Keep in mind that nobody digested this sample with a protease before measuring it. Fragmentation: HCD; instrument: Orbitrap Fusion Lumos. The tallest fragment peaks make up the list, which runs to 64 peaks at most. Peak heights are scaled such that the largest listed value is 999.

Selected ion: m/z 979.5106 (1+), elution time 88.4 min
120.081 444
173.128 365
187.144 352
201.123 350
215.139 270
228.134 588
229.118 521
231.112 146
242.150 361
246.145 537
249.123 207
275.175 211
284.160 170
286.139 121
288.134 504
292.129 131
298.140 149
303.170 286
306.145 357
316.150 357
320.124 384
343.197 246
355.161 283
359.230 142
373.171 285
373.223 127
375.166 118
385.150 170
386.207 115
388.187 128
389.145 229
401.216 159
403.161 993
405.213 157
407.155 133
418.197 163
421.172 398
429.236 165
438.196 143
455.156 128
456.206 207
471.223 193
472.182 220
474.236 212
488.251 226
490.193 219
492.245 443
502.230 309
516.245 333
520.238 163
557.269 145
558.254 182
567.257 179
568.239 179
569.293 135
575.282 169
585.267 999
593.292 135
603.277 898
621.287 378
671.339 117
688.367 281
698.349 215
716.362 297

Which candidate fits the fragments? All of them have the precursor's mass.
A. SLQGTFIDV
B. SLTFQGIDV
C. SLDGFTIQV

The peptide is SLDGFTIQV (C). Matched ions (b and y): 2 for A, 1 for B and 7 for C.

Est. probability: 99%
Annotation:
y2	246.15
y3	359.23
b2	201.12
b3	316.15
b4	373.17
b5	520.24
b6	621.29
y2-H2O	228.13
b4-H2O	355.16
b5-H2O	502.23
b6-H2O	603.28
b7-H2O	716.36
a2	173.13
a5	492.25
a6	593.29
int LDG	286.14
int GFT-H2O	288.13
int GFT	306.15
int DGF	320.12
int TIQ	343.20
int DGFT	421.17
imm F	120.08